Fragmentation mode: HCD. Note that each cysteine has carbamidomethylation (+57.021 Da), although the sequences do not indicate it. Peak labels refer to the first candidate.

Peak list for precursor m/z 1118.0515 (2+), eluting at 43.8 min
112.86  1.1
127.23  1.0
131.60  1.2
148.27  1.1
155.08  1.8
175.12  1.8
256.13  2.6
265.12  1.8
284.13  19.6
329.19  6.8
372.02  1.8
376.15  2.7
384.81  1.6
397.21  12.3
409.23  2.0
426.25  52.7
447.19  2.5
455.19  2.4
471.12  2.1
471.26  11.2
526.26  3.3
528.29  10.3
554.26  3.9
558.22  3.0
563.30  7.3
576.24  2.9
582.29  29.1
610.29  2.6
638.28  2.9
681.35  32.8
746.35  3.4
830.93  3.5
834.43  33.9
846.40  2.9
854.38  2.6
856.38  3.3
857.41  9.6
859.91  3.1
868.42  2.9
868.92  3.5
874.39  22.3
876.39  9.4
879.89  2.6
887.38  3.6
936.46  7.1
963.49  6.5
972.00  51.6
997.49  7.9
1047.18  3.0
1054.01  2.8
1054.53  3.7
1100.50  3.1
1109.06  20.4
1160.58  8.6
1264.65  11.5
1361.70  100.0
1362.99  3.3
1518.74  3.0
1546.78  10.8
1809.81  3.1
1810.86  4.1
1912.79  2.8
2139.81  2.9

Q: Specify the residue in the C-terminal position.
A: R, that is, arginine.

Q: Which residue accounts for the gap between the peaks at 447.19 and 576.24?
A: It works out to 129.05, which fits glutamate (E) (residue mass 129.04).

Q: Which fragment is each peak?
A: 175.12 y(1), 329.19 y(3), 426.25 y(4), 563.30 y(5), 834.43 y(8), 997.49 y(9), 1264.65 y(12), 1361.70 y(13), 681.35 y(13)²⁺, 1546.78 y(15), 972.00 y(19)²⁺, 447.19 b(4), 576.24 b(5), 874.39 b(8), 409.23 y(4)-NH3, 963.49 y(19)-NH3²⁺, 558.22 b(5)-H2O, 856.38 b(8)-H2O, 265.12 a(2), 846.40 a(8), 1109.06 prec-H2O²⁺, 155.08 int PG, 284.13 int PGE, 397.21 int PGEL, 528.29 int PPGLY, 582.29 int PGELGQ

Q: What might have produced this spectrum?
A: EYPGELGQPPGLYPSSHPPGR
Confidence: 99%
Alternatives: none close

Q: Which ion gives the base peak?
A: The peak at m/z 1361.70 is assigned to y(13), which represents the last 13 residues (PPGLYPSSHPPGR), charge 1+.

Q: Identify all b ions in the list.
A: b4, b5 and b8.

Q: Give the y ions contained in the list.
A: y1, y3, y4, y5, y8, y9, y12, y13, y15 and y19.